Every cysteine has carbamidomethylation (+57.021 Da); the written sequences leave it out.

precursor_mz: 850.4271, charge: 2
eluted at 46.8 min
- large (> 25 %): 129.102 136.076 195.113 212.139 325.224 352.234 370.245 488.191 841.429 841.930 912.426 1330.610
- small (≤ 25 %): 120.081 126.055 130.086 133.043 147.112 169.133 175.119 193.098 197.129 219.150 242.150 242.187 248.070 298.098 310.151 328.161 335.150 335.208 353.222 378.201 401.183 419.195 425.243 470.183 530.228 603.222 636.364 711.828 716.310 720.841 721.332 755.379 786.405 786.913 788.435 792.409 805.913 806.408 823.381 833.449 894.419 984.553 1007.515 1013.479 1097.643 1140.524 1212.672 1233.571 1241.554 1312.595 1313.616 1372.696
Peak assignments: 328.161: y3 +HTA | 488.191: y4 +C | 603.222: y5 +D | 716.310: y6 +I | 912.426: y8 +PV | 1013.479: y9 +T | 1233.571: y11 +GY | 1330.610: y12 +P | 242.187: b2 +KI | 370.245: b3 +Q | 788.435: b7 | 984.553: b9 +PV | 1097.643: b10 +I | 1212.672: b11 +D | 1372.696: b12 +C | 755.379: b13^2+ +H | 805.913: b14^2+ +T | 310.151: y3-H2O | 470.183: y4-H2O | 894.419: y8-H2O | 1312.595: y12-H2O | 720.841: y13-H2O^2+ | 721.332: y13-NH3^2+ | 352.234: b3-H2O | 353.222: b3-NH3 | 841.429: prec-H2O^2+ | 841.930: prec-NH3^2+ | 169.133: internal PV-CO | 197.129: internal PV | 242.150: internal IQ | 298.098: internal CH | 419.195: internal PGYT | 425.243: internal PVID | 133.043: Imm-C(cam) | 136.076: Imm-Y | 806.408: b14^2+ isotope
Proposed peptide: KIQPGYTPVIDCHTA
ID confidence: near certain, 99%
Close rivals: none
Mods: only the fixed ones
Calculated monoisotopic mass: 1698.8399 Da
Mass error: -0.2 ppm
Explained intensity: 67%
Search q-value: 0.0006
Precursor neutral mass: 1698.840 Da
Specificity: one end was not made by the enzyme
Residues whose order the peaks leave open: K1-I2, G5-Y6, P8-V9

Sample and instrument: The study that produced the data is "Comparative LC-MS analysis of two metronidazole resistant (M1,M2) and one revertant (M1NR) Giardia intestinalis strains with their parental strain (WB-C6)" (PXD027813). This one is from Giardia lamblia ATCC 50803. The sample: material: trophozoite cells; medium: TYI-S-33; strain: WB-C6; genotype: parental, metronidazole sensitive. The sample was digested using trypsin. Acquisition details: instrument Q Exactive Plus, fragmentation HCD.